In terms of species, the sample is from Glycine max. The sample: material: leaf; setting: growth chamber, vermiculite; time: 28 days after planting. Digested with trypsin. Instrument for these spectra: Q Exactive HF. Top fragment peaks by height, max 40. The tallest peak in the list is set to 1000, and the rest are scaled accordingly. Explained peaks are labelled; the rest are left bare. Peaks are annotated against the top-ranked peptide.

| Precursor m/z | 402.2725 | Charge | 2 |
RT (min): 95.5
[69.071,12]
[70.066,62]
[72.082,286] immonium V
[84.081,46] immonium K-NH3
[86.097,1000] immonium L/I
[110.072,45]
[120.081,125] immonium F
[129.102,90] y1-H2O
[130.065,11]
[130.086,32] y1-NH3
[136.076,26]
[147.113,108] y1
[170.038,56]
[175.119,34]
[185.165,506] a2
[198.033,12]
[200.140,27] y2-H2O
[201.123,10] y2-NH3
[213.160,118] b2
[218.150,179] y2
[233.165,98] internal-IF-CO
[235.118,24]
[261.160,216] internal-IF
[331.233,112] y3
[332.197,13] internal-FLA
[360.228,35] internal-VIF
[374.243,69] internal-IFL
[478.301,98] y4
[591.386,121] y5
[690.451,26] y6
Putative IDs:
#1 LVIFLAK: 0.35
#2 LVLFLAK: 0.30
#3 IVLFIAK: 0.30
These differ only by I and L, which have the same mass.